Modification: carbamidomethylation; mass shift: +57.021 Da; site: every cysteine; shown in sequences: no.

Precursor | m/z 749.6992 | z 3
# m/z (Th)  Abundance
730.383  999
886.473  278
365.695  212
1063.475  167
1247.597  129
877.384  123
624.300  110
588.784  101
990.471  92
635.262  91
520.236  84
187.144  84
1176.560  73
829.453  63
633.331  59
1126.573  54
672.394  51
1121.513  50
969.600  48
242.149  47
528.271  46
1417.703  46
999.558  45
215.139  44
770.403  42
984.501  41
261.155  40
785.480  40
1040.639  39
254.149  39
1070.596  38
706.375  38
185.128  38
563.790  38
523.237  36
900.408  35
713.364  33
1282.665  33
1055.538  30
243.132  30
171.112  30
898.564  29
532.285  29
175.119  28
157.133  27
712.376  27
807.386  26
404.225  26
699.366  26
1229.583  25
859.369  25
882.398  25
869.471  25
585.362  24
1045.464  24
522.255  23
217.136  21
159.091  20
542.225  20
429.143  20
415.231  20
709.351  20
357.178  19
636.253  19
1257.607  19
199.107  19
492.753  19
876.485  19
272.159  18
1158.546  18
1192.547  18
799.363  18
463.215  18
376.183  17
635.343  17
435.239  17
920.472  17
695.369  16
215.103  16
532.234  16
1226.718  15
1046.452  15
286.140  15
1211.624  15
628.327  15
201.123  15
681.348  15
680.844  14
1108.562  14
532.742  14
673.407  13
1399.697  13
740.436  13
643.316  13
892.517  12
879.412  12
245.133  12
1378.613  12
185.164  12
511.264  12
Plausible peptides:
1. LSALDQAAVDAAMLELDGSDNK (secure)
Elemental formula: C93H155N25O37S | Explained intensity: 18% | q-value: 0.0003 | Termini: one end was not made by the enzyme
Fragment assignments:
  261.155 y2
  376.183 y3
  463.215 y4
  520.236 y5
  635.262 y6
  877.384 y8
  990.471 y9
  1121.513 y10
  1192.547 y11
  1378.613 y13
  201.123 b2
  272.159 b3
  628.327 b6
  699.366 b7
  770.403 b8
  869.471 b9
  984.501 b10
  1055.538 b11
  1126.573 b12
  1257.607 b13
  254.149 b3-H2O
  1108.562 b12-H2O

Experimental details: Proteolysis: trypsin. Spectra from Q Exactive, fragmentation method HCD.